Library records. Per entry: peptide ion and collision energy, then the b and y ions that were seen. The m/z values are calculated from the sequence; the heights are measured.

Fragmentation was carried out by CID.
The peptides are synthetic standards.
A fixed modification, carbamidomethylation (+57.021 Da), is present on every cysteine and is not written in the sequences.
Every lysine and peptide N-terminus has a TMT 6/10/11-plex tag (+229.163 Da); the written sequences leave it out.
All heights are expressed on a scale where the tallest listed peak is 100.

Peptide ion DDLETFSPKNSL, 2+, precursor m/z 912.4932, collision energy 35
#1 Mz 345.197 | i 7 | ion b1
#2 Mz 460.224 | i 7 | ion b2
#3 Mz 573.308 | i 2 | ion b3
#4 Mz 702.351 | i 5 | ion b4
#5 Mz 740.398 | i 100 | ion y11^2
#6 Mz 746.408 | i 3 | ion b9^2
#7 Mz 787.488 | i 8 | ion y5
#8 Mz 803.398 | i 8 | ion b5
#9 Mz 846.946 | i 4 | ion b11^2
#10 Mz 874.520 | i 5 | ion y6
#11 Mz 950.467 | i 3 | ion b6
#12 Mz 1021.588 | i 3 | ion y7
#13 Mz 1037.499 | i 4 | ion b7
#14 Mz 1122.636 | i 5 | ion y8
#15 Mz 1251.678 | i 3 | ion y9
#16 Mz 1364.762 | i 5 | ion y10
#17 Mz 1479.789 | i 18 | ion y11

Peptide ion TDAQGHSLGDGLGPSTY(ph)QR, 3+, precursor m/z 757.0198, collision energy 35
#1 Mz 303.178 | i 2 | ion y2
#2 Mz 331.218 | i 1 | ion b1
#3 Mz 367.647 | i 1 | ion y5^2
#4 Mz 416.173 | i 3 | ion y6^2
#5 Mz 420.214 | i 24 | ion b6^2
#6 Mz 444.684 | i 2 | ion y7^2
#7 Mz 446.245 | i 21 | ion b2
#8 Mz 463.730 | i 42 | ion b7^2
#9 Mz 501.226 | i 1 | ion y8^2
#10 Mz 517.282 | i 4 | ion b3
#11 Mz 520.272 | i 15 | ion b8^2
#12 Mz 529.737 | i 4 | ion y9^2
#13 Mz 546.207 | i 6 | ion y3
#14 Mz 548.783 | i 22 | ion b9^2
#15 Mz 587.250 | i 2 | ion y10^2
#16 Mz 606.296 | i 84 | ion b10^2
#17 Mz 615.761 | i 3 | ion y11^2
#18 Mz 634.807 | i 83 | ion b11^2
#19 Mz 645.341 | i 17 | ion b4
#20 Mz 647.255 | i 12 | ion y4
#21 Mz 672.303 | i 5 | ion y12^2
#22 Mz 691.349 | i 95 | ion b12^2
#23 Mz 702.362 | i 27 | ion b5
#24 Mz 715.819 | i 16 | ion y13^2
#25 Mz 719.860 | i 70 | ion b13^2
#26 Mz 734.287 | i 14 | ion y5
#27 Mz 768.386 | i 4 | ion b14^2
#28 Mz 784.349 | i 4 | ion y14^2
#29 Mz 811.902 | i 5 | ion b15^2
#30 Mz 812.859 | i 21 | ion y15^2
#31 Mz 831.340 | i 60 | ion y6
#32 Mz 839.421 | i 21 | ion b6
#33 Mz 862.426 | i 4 | ion b16^2
#34 Mz 888.361 | i 100 | ion y7
#35 Mz 912.407 | i 19 | ion y17^2
#36 Mz 926.453 | i 4 | ion b7
#37 Mz 969.921 | i 3 | ion y18^2
#38 Mz 983.941 | i 5 | ion b17^2
#39 Mz 1001.445 | i 10 | ion y8
#40 Mz 1039.537 | i 10 | ion b8
#41 Mz 1047.970 | i 6 | ion b18^2
#42 Mz 1058.467 | i 60 | ion y9
#43 Mz 1096.558 | i 1 | ion b9
#44 Mz 1173.494 | i 6 | ion y10
#45 Mz 1211.585 | i 3 | ion b10
#46 Mz 1230.515 | i 21 | ion y11
#47 Mz 1343.599 | i 7 | ion y12
#48 Mz 1430.631 | i 6 | ion y13

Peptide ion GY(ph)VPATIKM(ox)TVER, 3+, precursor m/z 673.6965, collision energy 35
#1 Mz 504.278 | i 1 | ion y4
#2 Mz 530.221 | i 1 | ion b2
#3 Mz 561.331 | i 2 | ion y7^2
#4 Mz 611.855 | i 5 | ion y8^2
#5 Mz 629.290 | i 4 | ion b3
#6 Mz 647.374 | i 100 | ion y9^2
#7 Mz 684.888 | i 4 | ion b8^2
#8 Mz 726.343 | i 1 | ion b4
#9 Mz 758.406 | i 1 | ion b9^2
#10 Mz 797.380 | i 5 | ion b5
#11 Mz 858.464 | i 1 | ion b11^2
#12 Mz 898.427 | i 1 | ion b6
#13 Mz 922.985 | i 7 | ion b12^2

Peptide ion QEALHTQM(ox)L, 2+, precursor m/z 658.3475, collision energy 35
#1 Mz 279.137 | i 16 | ion y2
#2 Mz 358.229 | i 4 | ion b1
#3 Mz 404.729 | i 12 | ion b5^2
#4 Mz 407.196 | i 8 | ion y3
#5 Mz 455.253 | i 24 | ion b6^2
#6 Mz 487.271 | i 12 | ion b2
#7 Mz 508.244 | i 16 | ion y4
#8 Mz 519.282 | i 94 | ion b7^2
#9 Mz 558.308 | i 22 | ion b3
#10 Mz 592.800 | i 100 | ion b8^2
#11 Mz 645.302 | i 22 | ion y5
#12 Mz 671.393 | i 51 | ion b4
#13 Mz 758.387 | i 6 | ion y6
#14 Mz 808.451 | i 65 | ion b5
#15 Mz 829.424 | i 6 | ion y7
#16 Mz 909.499 | i 29 | ion b6
#17 Mz 1037.558 | i 10 | ion b7

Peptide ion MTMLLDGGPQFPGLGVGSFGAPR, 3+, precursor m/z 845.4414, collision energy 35
#1 Mz 272.172 | i 10 | ion y2
#2 Mz 343.209 | i 10 | ion y3
#3 Mz 400.230 | i 12 | ion y4
#4 Mz 424.225 | i 4 | ion y9^2
#5 Mz 547.299 | i 12 | ion y5
#6 Mz 557.804 | i 54 | ion y12^2
#7 Mz 593.299 | i 6 | ion b3
#8 Mz 631.338 | i 16 | ion y13^2
#9 Mz 634.331 | i 10 | ion y6
#10 Mz 691.352 | i 38 | ion y7
#11 Mz 695.367 | i 2 | ion y14^2
#12 Mz 706.383 | i 10 | ion b4
#13 Mz 743.894 | i 24 | ion y15^2
#14 Mz 772.404 | i 18 | ion y16^2
#15 Mz 790.421 | i 12 | ion y8
#16 Mz 800.915 | i 16 | ion y17^2
#17 Mz 819.467 | i 30 | ion b5
#18 Mz 858.429 | i 4 | ion y18^2
#19 Mz 914.971 | i 2 | ion y19^2
#20 Mz 934.494 | i 14 | ion b6
#21 Mz 960.526 | i 8 | ion y10
#22 Mz 991.515 | i 10 | ion b7
#23 Mz 1017.548 | i 8 | ion y11
#24 Mz 1048.537 | i 42 | ion b8
#25 Mz 1087.557 | i 14 | ion y22^2
#26 Mz 1114.600 | i 100 | ion y12
#27 Mz 1145.590 | i 4 | ion b9
#28 Mz 1261.669 | i 8 | ion y13
#29 Mz 1273.648 | i 12 | ion b10
#30 Mz 1420.717 | i 48 | ion b11
#31 Mz 1687.875 | i 4 | ion b14

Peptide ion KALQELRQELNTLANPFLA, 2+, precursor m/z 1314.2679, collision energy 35
#1 Mz 447.260 | i 2 | ion y4
#2 Mz 561.303 | i 1 | ion y5
#3 Mz 587.428 | i 9 | ion b1
#4 Mz 658.465 | i 5 | ion b2
#5 Mz 743.904 | i 2 | ion y13^2
#6 Mz 771.549 | i 5 | ion b3
#7 Mz 777.972 | i 8 | ion b9^2
#8 Mz 834.514 | i 4 | ion b10^2
#9 Mz 891.536 | i 12 | ion b11^2
#10 Mz 899.608 | i 8 | ion b4
#11 Mz 942.059 | i 12 | ion b12^2
#12 Mz 985.539 | i 4 | ion y17^2
#13 Mz 998.601 | i 20 | ion b13^2
#14 Mz 1021.057 | i 1 | ion y18^2
#15 Mz 1028.651 | i 17 | ion b5
#16 Mz 1034.120 | i 48 | ion b14^2
#17 Mz 1073.599 | i 2 | ion y10
#18 Mz 1091.141 | i 100 | ion b15^2
#19 Mz 1139.668 | i 13 | ion b16^2
#20 Mz 1141.734 | i 6 | ion b6
#21 Mz 1213.202 | i 34 | ion b17^2
#22 Mz 1269.744 | i 30 | ion b18^2
#23 Mz 1297.836 | i 3 | ion b7
#24 Mz 1425.894 | i 3 | ion b8
#25 Mz 1486.801 | i 4 | ion y13
#26 Mz 1554.937 | i 8 | ion b9
#27 Mz 1599.885 | i 9 | ion y14
#28 Mz 1668.021 | i 4 | ion b10
#29 Mz 1728.928 | i 2 | ion y15
#30 Mz 1782.064 | i 4 | ion b11
#31 Mz 1856.986 | i 2 | ion y16
#32 Mz 1883.111 | i 2 | ion b12
#33 Mz 1970.071 | i 2 | ion y17
#34 Mz 1996.196 | i 4 | ion b13

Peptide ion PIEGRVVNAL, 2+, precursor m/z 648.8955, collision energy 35
#1 Mz 317.182 | i 2 | ion y3
#2 Mz 391.740 | i 17 | ion b5^2
#3 Mz 416.250 | i 1 | ion y4
#4 Mz 429.246 | i 1 | ion y8^2
#5 Mz 440.307 | i 16 | ion b2
#6 Mz 441.274 | i 9 | ion b6^2
#7 Mz 485.788 | i 9 | ion y9^2
#8 Mz 490.808 | i 14 | ion b7^2
#9 Mz 547.830 | i 52 | ion b8^2
#10 Mz 569.350 | i 100 | ion b3
#11 Mz 583.348 | i 64 | ion b9^2
#12 Mz 626.371 | i 11 | ion b4
#13 Mz 671.420 | i 2 | ion y6
#14 Mz 728.441 | i 51 | ion y7
#15 Mz 782.472 | i 2 | ion b5
#16 Mz 857.484 | i 14 | ion y8
#17 Mz 881.541 | i 2 | ion b6
#18 Mz 970.568 | i 11 | ion y9
#19 Mz 980.609 | i 6 | ion b7
#20 Mz 1094.652 | i 2 | ion b8

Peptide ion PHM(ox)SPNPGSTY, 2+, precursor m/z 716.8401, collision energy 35
#1 Mz 283.129 | i 2 | ion y2
#2 Mz 455.226 | i 23 | ion b6^2
#3 Mz 464.282 | i 6 | ion b2
#4 Mz 503.753 | i 7 | ion b7^2
#5 Mz 524.235 | i 71 | ion y5
#6 Mz 532.263 | i 45 | ion b8^2
#7 Mz 553.732 | i 3 | ion y10^2
#8 Mz 575.779 | i 12 | ion b9^2
#9 Mz 611.317 | i 8 | ion b3
#10 Mz 626.303 | i 15 | ion b10^2
#11 Mz 638.278 | i 2 | ion y6
#12 Mz 698.349 | i 37 | ion b4
#13 Mz 735.331 | i 5 | ion y7
#14 Mz 795.402 | i 1 | ion b5
#15 Mz 822.363 | i 4 | ion y8
#16 Mz 909.445 | i 100 | ion b6
#17 Mz 969.398 | i 1 | ion y9
#18 Mz 1063.519 | i 4 | ion b8
#19 Mz 1150.551 | i 1 | ion b9

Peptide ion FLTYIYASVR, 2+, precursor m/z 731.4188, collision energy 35
#1 Mz 274.187 | i 4 | ion y2
#2 Mz 361.219 | i 1 | ion y3
#3 Mz 377.239 | i 60 | ion b1
#4 Mz 432.257 | i 9 | ion y4
#5 Mz 436.237 | i 3 | ion y7^2
#6 Mz 486.761 | i 1 | ion y8^2
#7 Mz 490.323 | i 40 | ion b2
#8 Mz 543.303 | i 7 | ion y9^2
#9 Mz 591.370 | i 31 | ion b3
#10 Mz 595.320 | i 65 | ion y5
#11 Mz 708.404 | i 54 | ion y6
#12 Mz 754.434 | i 40 | ion b4
#13 Mz 867.518 | i 100 | ion b5
#14 Mz 871.467 | i 39 | ion y7
#15 Mz 972.515 | i 86 | ion y8
#16 Mz 1030.581 | i 41 | ion b6
#17 Mz 1085.599 | i 91 | ion y9
#18 Mz 1101.618 | i 29 | ion b7
#19 Mz 1188.650 | i 14 | ion b8
#20 Mz 1287.719 | i 7 | ion b9

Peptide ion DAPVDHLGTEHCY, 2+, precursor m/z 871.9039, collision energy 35
#1 Mz 342.112 | i 6 | ion y2
#2 Mz 345.197 | i 25 | ion b1
#3 Mz 383.645 | i 1 | ion y6^2
#4 Mz 416.234 | i 8 | ion b2
#5 Mz 479.171 | i 15 | ion y3
#6 Mz 489.266 | i 2 | ion b7^2
#7 Mz 513.287 | i 3 | ion b3
#8 Mz 517.777 | i 4 | ion b8^2
#9 Mz 566.230 | i 3 | ion y9^2
#10 Mz 568.301 | i 5 | ion b9^2
#11 Mz 608.213 | i 4 | ion y4
#12 Mz 612.355 | i 9 | ion b4
#13 Mz 632.822 | i 12 | ion b10^2
#14 Mz 664.290 | i 2 | ion y11^2
#15 Mz 699.809 | i 9 | ion y12^2
#16 Mz 701.352 | i 29 | ion b11^2
#17 Mz 709.261 | i 19 | ion y5
#18 Mz 727.382 | i 100 | ion b5
#19 Mz 766.282 | i 33 | ion y6
#20 Mz 781.367 | i 73 | ion b12^2
#21 Mz 864.441 | i 14 | ion b6
#22 Mz 879.367 | i 5 | ion y7
#23 Mz 977.525 | i 28 | ion b7
#24 Mz 1016.425 | i 68 | ion y8
#25 Mz 1034.547 | i 8 | ion b8
#26 Mz 1131.452 | i 6 | ion y9
#27 Mz 1135.594 | i 11 | ion b9
#28 Mz 1230.521 | i 7 | ion y10
#29 Mz 1264.637 | i 16 | ion b10
#30 Mz 1327.574 | i 17 | ion y11
#31 Mz 1398.611 | i 12 | ion y12

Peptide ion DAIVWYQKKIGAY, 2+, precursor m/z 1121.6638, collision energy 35
#1 Mz 345.197 | i 12 | ion b1
#2 Mz 416.234 | i 8 | ion b2
#3 Mz 423.224 | i 1 | ion y4
#4 Mz 529.318 | i 28 | ion b3
#5 Mz 628.387 | i 36 | ion b4
#6 Mz 633.403 | i 5 | ion y7^2
#7 Mz 714.934 | i 7 | ion y8^2
#8 Mz 731.927 | i 3 | ion b8^2
#9 Mz 780.482 | i 14 | ion y5
#10 Mz 807.974 | i 9 | ion y9^2
#11 Mz 814.466 | i 16 | ion b5
#12 Mz 857.508 | i 9 | ion y10^2
#13 Mz 910.556 | i 94 | ion b9^2
#14 Mz 914.050 | i 11 | ion y11^2
#15 Mz 949.569 | i 66 | ion y12^2
#16 Mz 967.098 | i 82 | ion b10^2
#17 Mz 977.529 | i 17 | ion b6
#18 Mz 995.608 | i 49 | ion b11^2
#19 Mz 1031.127 | i 100 | ion b12^2
#20 Mz 1105.588 | i 7 | ion b7
#21 Mz 1137.740 | i 8 | ion y6
#22 Mz 1265.798 | i 10 | ion y7
#23 Mz 1428.861 | i 38 | ion y8
#24 Mz 1462.846 | i 15 | ion b8
#25 Mz 1614.941 | i 28 | ion y9
#26 Mz 1714.009 | i 21 | ion y10
#27 Mz 1827.093 | i 3 | ion y11
#28 Mz 1898.130 | i 8 | ion y12

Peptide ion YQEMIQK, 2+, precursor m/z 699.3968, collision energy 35
#1 Mz 376.276 | i 61 | ion y1
#2 Mz 393.234 | i 54 | ion b1
#3 Mz 503.284 | i 3 | ion y6^2
#4 Mz 504.334 | i 69 | ion y2
#5 Mz 521.292 | i 50 | ion b2
#6 Mz 617.418 | i 60 | ion y3
#7 Mz 650.335 | i 100 | ion b3
#8 Mz 748.459 | i 87 | ion y4
#9 Mz 781.375 | i 77 | ion b4
#10 Mz 877.501 | i 54 | ion y5
#11 Mz 894.459 | i 78 | ion b5
#12 Mz 1005.560 | i 71 | ion y6
#13 Mz 1022.518 | i 53 | ion b6

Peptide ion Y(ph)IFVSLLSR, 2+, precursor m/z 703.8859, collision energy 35
#1 Mz 244.663 | i 6 | ion y4^2
#2 Mz 262.151 | i 12 | ion y2
#3 Mz 288.179 | i 1 | ion y5^2
#4 Mz 375.235 | i 21 | ion y3
#5 Mz 411.248 | i 2 | ion y7^2
#6 Mz 467.790 | i 2 | ion y8^2
#7 Mz 473.200 | i 37 | ion b1
#8 Mz 488.319 | i 27 | ion y4
#9 Mz 575.351 | i 88 | ion y5
#10 Mz 586.284 | i 25 | ion b2
#11 Mz 674.420 | i 28 | ion y6
#12 Mz 733.352 | i 59 | ion b3
#13 Mz 821.488 | i 39 | ion y7
#14 Mz 832.421 | i 100 | ion b4
#15 Mz 919.453 | i 16 | ion b5
#16 Mz 934.572 | i 45 | ion y8
#17 Mz 1032.537 | i 12 | ion b6
#18 Mz 1145.621 | i 31 | ion b7
#19 Mz 1232.653 | i 13 | ion b8